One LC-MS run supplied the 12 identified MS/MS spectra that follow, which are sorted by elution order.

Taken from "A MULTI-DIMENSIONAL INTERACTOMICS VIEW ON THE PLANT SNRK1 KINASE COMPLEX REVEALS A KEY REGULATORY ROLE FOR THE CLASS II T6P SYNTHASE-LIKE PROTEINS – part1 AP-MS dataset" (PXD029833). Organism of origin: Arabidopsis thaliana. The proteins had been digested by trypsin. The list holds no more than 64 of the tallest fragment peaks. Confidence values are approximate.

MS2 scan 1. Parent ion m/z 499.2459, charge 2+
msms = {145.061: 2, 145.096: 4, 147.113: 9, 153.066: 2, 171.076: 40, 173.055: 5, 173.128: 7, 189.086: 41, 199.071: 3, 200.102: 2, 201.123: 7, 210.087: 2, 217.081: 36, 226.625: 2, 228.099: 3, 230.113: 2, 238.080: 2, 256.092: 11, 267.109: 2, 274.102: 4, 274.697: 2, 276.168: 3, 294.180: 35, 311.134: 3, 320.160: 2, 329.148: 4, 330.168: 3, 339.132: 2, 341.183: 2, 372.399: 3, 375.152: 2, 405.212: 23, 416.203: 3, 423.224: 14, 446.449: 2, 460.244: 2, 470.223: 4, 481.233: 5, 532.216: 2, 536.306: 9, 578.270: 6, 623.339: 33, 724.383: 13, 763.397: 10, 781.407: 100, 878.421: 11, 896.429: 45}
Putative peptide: TDGTSIEFK
Assignment confidence: 0.99
Elemental formula: C43H68N10O17
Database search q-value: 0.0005
Termini: one end was not made by the enzyme
Residues the ladder does not order: none
Interpreted peaks:
147.113	y1
294.180	y2
423.224	y3
536.306	y4
623.339	y5
724.383	y6
781.407	y7
896.429	y8
217.081	b2
274.102	b3
375.152	b4
276.168	y2-H2O
405.212	y3-H2O
763.397	y7-H2O
878.421	y8-H2O
199.071	b2-H2O
256.092	b3-H2O
189.086	a2
145.061	int. DG-CO
173.055	int. DG
173.128	int. SI-CO
201.123	int. SI
330.168	int. SIE

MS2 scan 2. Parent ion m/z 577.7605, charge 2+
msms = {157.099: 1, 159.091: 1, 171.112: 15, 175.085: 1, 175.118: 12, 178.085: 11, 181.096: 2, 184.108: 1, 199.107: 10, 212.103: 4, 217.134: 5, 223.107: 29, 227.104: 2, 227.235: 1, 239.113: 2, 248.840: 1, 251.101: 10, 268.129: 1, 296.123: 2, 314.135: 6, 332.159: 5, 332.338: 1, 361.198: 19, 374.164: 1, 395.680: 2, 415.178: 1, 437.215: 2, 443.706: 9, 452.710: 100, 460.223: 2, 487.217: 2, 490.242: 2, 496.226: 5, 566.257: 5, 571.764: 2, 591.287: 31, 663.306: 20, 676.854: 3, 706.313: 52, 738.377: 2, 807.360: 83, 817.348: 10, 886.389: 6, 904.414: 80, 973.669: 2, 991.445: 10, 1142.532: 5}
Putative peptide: YSPTDTEWR
Assignment confidence: 0.99
Elemental formula: C51H71N13O18
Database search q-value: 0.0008
Termini: one end was not made by the enzyme
Residues the ladder does not order: none
Interpreted peaks:
175.118	y1
361.198	y2
490.242	y3
591.287	y4
706.313	y5
807.360	y6
904.414	y7
452.710	y7 2+
991.445	y8
496.226	y8 2+
251.101	b2
443.706	y7-H2O 2+
487.217	y8-H2O 2+
223.107	a2
171.112	int. PT-CO
181.096	int. PT-H2O
199.107	int. PT
296.123	int. PTD-H2O
314.135	int. PTD
415.178	int. PTDT
159.091	Imm-W

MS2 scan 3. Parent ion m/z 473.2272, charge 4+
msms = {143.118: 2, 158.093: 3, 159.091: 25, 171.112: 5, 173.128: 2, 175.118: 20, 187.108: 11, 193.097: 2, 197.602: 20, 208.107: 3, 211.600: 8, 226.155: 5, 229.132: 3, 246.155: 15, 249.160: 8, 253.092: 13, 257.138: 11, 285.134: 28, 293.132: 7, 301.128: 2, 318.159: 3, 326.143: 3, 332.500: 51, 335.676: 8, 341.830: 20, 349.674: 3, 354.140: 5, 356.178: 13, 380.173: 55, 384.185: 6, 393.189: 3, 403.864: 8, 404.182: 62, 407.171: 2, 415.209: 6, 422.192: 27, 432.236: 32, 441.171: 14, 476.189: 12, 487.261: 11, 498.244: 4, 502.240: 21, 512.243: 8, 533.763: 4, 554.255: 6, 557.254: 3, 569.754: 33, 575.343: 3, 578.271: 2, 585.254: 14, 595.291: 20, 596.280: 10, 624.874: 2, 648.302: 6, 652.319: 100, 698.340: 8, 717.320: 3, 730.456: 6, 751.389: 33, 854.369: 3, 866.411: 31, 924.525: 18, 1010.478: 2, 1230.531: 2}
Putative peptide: HFHYISTHDVGYWAR as its M+1 isotope
Assignment confidence: 0.99
Elemental formula: C89H117N25O22
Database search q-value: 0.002
Residues the ladder does not order: H1-F2
Interpreted peaks:
175.118	y1
246.155	y2
432.236	y3
595.291	y4
652.319	y5
751.389	y6
866.411	y7
502.240	y8 2+
596.280	y10 2+
285.134	b2
422.192	b3
211.600	b3 2+
585.254	b4
293.132	b4 2+
698.340	b5
349.674	b5 2+
393.189	b6 2+
512.243	b8 2+
341.830	b8 3+
569.754	b9 2+
380.173	b9 3+
158.093	y1-NH3
229.132	y2-NH3
415.209	y3-NH3
208.107	y3-NH3 2+
578.271	y4-NH3
404.182	b3-H2O
384.185	b6-H2O 2+
257.138	a2
253.092	int. HD
301.128	int. HY
326.143	int. STH
354.140	int. THD
407.171	int. GYW
441.171	int. STHD
159.091	Imm-W

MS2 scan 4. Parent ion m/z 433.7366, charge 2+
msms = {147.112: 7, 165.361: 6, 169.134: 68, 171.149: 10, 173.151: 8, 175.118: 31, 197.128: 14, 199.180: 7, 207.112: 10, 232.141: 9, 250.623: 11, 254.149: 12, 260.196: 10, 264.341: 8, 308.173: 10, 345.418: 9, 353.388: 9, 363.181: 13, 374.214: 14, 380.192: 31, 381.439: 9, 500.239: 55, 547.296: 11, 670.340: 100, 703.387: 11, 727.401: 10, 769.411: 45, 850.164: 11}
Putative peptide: PVGIHMGR
Assignment confidence: 0.99
Elemental formula: C37H63N13O9S
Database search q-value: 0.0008
Termini: one end was not made by the enzyme
Residues the ladder does not order: none
Interpreted peaks:
175.118	y1
232.141	y2
363.181	y3
500.239	y4
250.623	y4 2+
670.340	y6
769.411	y7
197.128	b2
254.149	b3
169.134	a2
308.173	int. GIH

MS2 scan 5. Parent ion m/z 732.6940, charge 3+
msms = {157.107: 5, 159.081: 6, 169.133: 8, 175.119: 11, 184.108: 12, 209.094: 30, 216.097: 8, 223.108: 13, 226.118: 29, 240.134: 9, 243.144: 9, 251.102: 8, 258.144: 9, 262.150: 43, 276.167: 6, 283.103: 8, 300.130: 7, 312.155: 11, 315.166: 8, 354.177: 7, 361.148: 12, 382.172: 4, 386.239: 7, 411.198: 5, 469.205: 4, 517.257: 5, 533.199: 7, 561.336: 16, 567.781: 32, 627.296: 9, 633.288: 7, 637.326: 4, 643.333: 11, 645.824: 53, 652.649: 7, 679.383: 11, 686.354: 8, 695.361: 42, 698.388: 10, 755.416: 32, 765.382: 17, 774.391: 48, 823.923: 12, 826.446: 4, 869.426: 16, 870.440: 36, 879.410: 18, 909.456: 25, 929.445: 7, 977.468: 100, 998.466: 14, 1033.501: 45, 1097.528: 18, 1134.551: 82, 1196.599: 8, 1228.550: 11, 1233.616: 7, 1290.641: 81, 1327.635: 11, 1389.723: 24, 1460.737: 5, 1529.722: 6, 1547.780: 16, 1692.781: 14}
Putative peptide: NKPVDLSDMVVEHVQQN(deam)SR
Assignment confidence: 0.95
Elemental formula: C91H150N28O33S
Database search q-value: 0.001
Residues the ladder does not order: N1-K2, P3-V4, D5-D8, H13-V14, Q15-N17
Interpreted peaks:
175.119	y1
262.150	y2
633.288	y5
998.466	y8
1097.528	y9
1196.599	y10
879.410	y15 2+
977.468	y17 2+
243.144	b2
869.426	b8
1327.635	b12
157.107	y1-H2O
226.118	b2-NH3
312.155	int. PVD
627.296	int. PVDLSD

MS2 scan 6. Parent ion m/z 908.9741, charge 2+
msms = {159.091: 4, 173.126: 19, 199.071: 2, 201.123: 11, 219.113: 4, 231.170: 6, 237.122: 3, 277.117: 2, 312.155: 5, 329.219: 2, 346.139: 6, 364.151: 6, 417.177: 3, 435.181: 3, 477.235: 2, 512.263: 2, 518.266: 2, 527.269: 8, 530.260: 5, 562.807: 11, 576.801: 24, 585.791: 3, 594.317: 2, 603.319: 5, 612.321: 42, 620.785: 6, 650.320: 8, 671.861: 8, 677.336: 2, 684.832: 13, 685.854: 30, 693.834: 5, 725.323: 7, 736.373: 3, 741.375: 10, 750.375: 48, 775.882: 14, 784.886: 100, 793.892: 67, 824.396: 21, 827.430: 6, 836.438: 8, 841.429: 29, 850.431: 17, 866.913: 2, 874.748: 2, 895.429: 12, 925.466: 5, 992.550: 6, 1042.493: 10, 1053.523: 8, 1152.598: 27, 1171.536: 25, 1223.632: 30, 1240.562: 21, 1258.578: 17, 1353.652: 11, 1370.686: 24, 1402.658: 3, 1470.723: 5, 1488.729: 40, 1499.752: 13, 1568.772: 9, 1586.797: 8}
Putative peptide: SLKPSSSHTQVAFESIV
Assignment confidence: 0.99
Elemental formula: C80H129N21O27
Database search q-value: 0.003
Termini: one end was not made by the enzyme
Residues the ladder does not order: S1-L2, P4-T9
Interpreted peaks:
231.170	y2
594.317	y5
1488.729	y14
201.123	b2
329.219	b3
925.466	b9
1053.523	b10
527.269	b10 2+
1152.598	b11
576.801	b11 2+
1223.632	b12
612.321	b12 2+
1370.686	b13
685.854	b13 2+
1499.752	b14
750.375	b14 2+
793.892	b15 2+
850.431	b16 2+
1470.723	y14-H2O
518.266	b10-H2O 2+
603.319	b12-H2O 2+
677.336	b13-NH3 2+
741.375	b14-H2O 2+
1568.772	b15-H2O
784.886	b15-H2O 2+
841.429	b16-H2O 2+
173.126	a2
219.113	int. AF
277.117	int. FE
346.139	int. FES-H2O
364.151	int. FES
477.235	int. FESI

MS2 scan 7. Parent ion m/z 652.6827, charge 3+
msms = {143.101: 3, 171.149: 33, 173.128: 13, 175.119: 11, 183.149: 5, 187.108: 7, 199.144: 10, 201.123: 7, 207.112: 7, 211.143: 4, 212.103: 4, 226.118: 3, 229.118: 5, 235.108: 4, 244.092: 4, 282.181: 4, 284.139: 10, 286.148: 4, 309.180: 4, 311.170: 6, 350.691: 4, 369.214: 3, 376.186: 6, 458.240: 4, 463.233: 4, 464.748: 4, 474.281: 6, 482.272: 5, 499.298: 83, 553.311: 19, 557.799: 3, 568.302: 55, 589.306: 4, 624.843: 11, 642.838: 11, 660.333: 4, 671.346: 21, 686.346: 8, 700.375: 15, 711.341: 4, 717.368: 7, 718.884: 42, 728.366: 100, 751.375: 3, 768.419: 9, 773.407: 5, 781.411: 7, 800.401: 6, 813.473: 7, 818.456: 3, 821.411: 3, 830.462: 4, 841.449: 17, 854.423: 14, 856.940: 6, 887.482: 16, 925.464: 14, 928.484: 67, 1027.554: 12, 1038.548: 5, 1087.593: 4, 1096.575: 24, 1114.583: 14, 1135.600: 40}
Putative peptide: KNPNVFLDVSIGGDPVQR as its M+1 isotope
Assignment confidence: 0.99
Elemental formula: C86H139N25O27
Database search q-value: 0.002
Residues the ladder does not order: K1-N2, P3-V5, L7-D8, G13-D14, P15-Q17
Interpreted peaks:
175.119	y1
499.298	y4
671.346	y6
728.366	y7
841.449	y8
856.940	y16 2+
553.311	b5
700.375	b6
350.691	b6 2+
928.484	b8
464.748	b8 2+
1027.554	b9
1114.583	b10
557.799	b10 2+
286.148	y2-NH3
482.272	y4-NH3
711.341	y7-NH3
226.118	b2-NH3
1096.575	b10-H2O
173.128	int. SI-CO
187.108	int. VS
201.123	int. SI
212.103	int. NP
229.118	int. LD
311.170	int. PNV
376.186	int. FLD
458.240	int. PNVF
686.346	int. PNVFLD

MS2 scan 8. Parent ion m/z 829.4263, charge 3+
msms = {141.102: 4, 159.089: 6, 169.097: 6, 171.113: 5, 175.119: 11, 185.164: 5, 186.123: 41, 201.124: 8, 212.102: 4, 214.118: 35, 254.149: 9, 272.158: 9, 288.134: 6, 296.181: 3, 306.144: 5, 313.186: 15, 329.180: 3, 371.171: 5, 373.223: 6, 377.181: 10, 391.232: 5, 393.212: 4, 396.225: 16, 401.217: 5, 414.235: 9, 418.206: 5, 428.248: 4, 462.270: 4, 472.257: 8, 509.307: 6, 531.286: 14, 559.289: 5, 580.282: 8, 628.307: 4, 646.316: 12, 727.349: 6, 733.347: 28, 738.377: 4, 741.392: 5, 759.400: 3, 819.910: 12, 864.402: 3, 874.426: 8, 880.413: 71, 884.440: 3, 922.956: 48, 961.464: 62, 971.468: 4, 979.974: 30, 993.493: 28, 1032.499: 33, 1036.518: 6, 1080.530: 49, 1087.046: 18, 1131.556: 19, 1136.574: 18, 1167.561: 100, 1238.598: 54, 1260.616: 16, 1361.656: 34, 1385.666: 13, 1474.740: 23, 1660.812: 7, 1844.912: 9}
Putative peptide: NVVTINPSWLTEVAPHFYQNR as its M+1 isotope
Assignment confidence: 0.99
Elemental formula: C114H169N31O32
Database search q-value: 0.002
Residues the ladder does not order: N1-V2, Y18-N20
Interpreted peaks:
175.119	y1
580.282	y4
727.349	y5
864.402	y6
961.464	y7
1032.499	y8
1131.556	y9
1260.616	y10
1361.656	y11
1474.740	y12
1660.812	y13
874.426	y14 2+
1844.912	y15
922.956	y15 2+
979.974	y16 2+
1036.518	y17 2+
1087.046	y18 2+
1136.574	y19 2+
214.118	b2
313.186	b3
414.235	b4
971.468	y16-NH3 2+
396.225	b4-H2O
509.307	b5-H2O
186.123	a2
141.102	int. AP-CO
169.097	int. AP
171.113	int. VA
201.124	int. VT
212.102	int. NP
329.180	int. TIN
371.171	int. PSW
401.217	int. WLT
428.248	int. VTIN
159.089	Imm-W

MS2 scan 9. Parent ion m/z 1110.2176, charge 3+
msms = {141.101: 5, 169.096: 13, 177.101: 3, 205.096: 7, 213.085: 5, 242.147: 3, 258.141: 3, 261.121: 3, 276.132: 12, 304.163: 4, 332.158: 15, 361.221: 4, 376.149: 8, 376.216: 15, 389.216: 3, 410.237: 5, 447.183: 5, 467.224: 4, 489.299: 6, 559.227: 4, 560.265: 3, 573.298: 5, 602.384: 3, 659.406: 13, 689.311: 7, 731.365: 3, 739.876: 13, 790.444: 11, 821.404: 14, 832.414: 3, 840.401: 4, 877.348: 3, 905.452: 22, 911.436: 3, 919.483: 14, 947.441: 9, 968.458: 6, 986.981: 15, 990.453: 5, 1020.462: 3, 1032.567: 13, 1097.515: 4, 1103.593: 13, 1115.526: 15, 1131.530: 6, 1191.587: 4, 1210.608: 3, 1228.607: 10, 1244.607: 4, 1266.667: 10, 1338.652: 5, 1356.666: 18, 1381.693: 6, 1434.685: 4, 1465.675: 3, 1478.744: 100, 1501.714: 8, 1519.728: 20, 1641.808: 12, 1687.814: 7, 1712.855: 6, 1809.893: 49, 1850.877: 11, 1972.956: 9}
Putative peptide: GFAIGN(deam)GLTDPALQYPAYPDYALEMGLITQK
Assignment confidence: 0.95
Elemental formula: C153H230N34O47S
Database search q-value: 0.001
Residues the ladder does not order: G1-F2, G5-L8, P11-A12, Y21-A22, T29-K31
Interpreted peaks:
376.216	y3
489.299	y4
602.384	y5
659.406	y6
790.444	y7
919.483	y8
1032.567	y9
1266.667	y11
1381.693	y12
1478.744	y13
739.876	y13 2+
1641.808	y14
821.404	y14 2+
1712.855	y15
1809.893	y16
905.452	y16 2+
1972.956	y17
986.981	y17 2+
1191.587	y21 2+
205.096	b2
276.132	b3
389.216	b4
731.365	b8
832.414	b9
947.441	b10
1115.526	b12
1228.607	b13
1356.666	b14
1519.728	b15
1687.814	b17
1850.877	b18
258.141	y2-NH3
1097.515	b12-H2O
1210.608	b13-H2O
1338.652	b14-H2O
1501.714	b15-H2O
177.101	a2
361.221	a4
141.101	int. PA-CO
169.096	int. PA
213.085	int. DP
242.147	int. LQ
261.121	int. YP
332.158	int. YPA
376.149	int. YPD
410.237	int. PALQ
447.183	int. AYPD
560.265	int. PDYAL
573.298	int. PALQY
689.311	int. PDYALE

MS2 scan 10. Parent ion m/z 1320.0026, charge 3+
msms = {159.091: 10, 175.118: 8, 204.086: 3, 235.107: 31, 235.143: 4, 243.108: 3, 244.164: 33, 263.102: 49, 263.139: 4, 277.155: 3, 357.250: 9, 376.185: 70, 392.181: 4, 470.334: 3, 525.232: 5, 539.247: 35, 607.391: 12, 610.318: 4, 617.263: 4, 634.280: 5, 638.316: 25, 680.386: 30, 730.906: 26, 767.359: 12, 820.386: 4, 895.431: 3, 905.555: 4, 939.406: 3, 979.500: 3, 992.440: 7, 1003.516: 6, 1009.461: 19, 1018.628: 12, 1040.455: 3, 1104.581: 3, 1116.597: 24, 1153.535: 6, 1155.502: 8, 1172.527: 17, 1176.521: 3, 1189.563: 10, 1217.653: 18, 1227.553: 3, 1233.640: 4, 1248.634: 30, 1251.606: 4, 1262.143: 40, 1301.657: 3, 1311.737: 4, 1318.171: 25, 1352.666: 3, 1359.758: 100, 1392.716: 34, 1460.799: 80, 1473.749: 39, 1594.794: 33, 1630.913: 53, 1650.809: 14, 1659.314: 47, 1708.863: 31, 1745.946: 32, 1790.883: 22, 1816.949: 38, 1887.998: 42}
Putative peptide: DFIYVENQYFLGSSFAWAADGITPEDINALHLIPK as its M+3 isotope
Assignment confidence: 0.90
Elemental formula: C186H268N42O54
Residues the ladder does not order: D1-F2, N7-Q8, F10-L11, S13-W17, G21-I22, P24-D26, N28-L30, P34-K35
Interpreted peaks:
244.164	y2
357.250	y3
470.334	y4
607.391	y5
905.555	y8
1018.628	y9
1359.758	y12
680.386	y12 2+
1460.799	y13
730.906	y13 2+
1630.913	y15
1745.946	y16
1816.949	y17
1887.998	y18
1233.640	y23 2+
1262.143	y24 2+
1473.749	y27 2+
1594.794	y29 2+
1659.314	y30 2+
1708.863	y31 2+
263.102	b2
376.185	b3
539.247	b4
638.316	b5
767.359	b6
1009.461	b8
1172.527	b9
1650.809	y30-NH3 2+
992.440	b8-NH3
1155.502	b9-NH3
235.107	a2
610.318	a5
235.143	int. YV-CO
243.108	int. NQ
263.139	int. YV
277.155	int. IY
392.181	int. YVE
159.091	Imm-W

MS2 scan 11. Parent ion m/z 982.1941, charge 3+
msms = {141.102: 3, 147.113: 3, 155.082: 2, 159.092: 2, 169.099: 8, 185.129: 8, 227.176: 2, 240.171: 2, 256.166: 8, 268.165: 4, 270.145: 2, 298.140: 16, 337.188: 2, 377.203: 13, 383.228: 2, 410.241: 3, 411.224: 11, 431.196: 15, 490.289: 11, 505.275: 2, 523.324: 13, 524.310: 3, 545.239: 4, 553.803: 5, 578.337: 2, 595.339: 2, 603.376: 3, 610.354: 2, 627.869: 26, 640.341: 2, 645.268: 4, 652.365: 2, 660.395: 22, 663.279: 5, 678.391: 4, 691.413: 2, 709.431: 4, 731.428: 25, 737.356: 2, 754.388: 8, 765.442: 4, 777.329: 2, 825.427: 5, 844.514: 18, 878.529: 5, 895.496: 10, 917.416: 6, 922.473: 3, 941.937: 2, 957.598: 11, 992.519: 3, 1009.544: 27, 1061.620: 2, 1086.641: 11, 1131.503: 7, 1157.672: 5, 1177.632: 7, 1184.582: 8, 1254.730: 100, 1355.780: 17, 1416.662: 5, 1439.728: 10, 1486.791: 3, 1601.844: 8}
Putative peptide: IAAPGISVWNPAFDM(ox)TPAELIAGIITEK as its M+3 isotope
Assignment confidence: 0.90
Elemental formula: C135H213N31O40S
Residues the ladder does not order: I1-A2, P4-G5, P11-A12, F13-D14, T26-E27
Interpreted peaks:
147.113	y1
377.203	y3
490.289	y4
603.376	y5
660.395	y6
731.428	y7
844.514	y8
957.598	y9
1086.641	y10
1157.672	y11
1254.730	y12
627.869	y12 2+
1355.780	y13
678.391	y13 2+
185.129	b2
256.166	b3
410.241	b5
523.324	b6
610.354	b7
709.431	b8
895.496	b9
1009.544	b10
1177.632	b12
1439.728	b14
691.413	b8-H2O
992.519	b10-NH3
141.102	int. AP-CO
155.082	int. PG
169.099	int. AP
227.176	int. LI
268.165	int. PGI
270.145	int. TPA
298.140	int. PAE
411.224	int. PAEL
524.310	int. PAELI
640.341	int. PGISVW
159.092	Imm-W

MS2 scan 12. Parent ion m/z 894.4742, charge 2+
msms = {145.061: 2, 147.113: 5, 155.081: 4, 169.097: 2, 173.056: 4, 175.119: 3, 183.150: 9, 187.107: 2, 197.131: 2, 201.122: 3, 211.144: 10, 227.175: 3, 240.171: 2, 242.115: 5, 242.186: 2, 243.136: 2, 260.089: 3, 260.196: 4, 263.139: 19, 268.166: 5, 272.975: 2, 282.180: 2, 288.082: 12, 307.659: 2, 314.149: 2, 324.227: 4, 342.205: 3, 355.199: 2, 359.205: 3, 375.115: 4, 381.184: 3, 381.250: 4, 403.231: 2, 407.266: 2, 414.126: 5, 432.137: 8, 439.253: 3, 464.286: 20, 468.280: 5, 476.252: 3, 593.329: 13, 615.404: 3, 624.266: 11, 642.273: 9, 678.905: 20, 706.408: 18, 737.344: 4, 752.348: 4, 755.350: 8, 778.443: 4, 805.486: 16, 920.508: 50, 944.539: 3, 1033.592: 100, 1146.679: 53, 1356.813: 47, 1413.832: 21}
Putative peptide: N(deam)GDSGPLLLDVLEGFLK
Assignment confidence: 0.99
Elemental formula: C81H130N18O27
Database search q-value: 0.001
Residues the ladder does not order: N1-G2, P6-L7
Interpreted peaks:
147.113	y1
260.196	y2
407.266	y3
464.286	y4
593.329	y5
706.408	y6
805.486	y7
920.508	y8
1033.592	y9
1146.679	y10
1356.813	y12
678.905	y12 2+
1413.832	y13
173.056	b2
288.082	b3
375.115	b4
432.137	b5
642.273	b7
755.350	b8
242.186	y2-H2O
414.126	b5-H2O
624.266	b7-H2O
737.344	b8-H2O
145.061	a2
260.089	a3
155.081	int. GP
183.150	int. PL-CO
211.144	int. PL
227.175	int. LL
242.115	int. SGP
268.166	int. GPL
324.227	int. PLL
355.199	int. SGPL
381.250	int. GPLL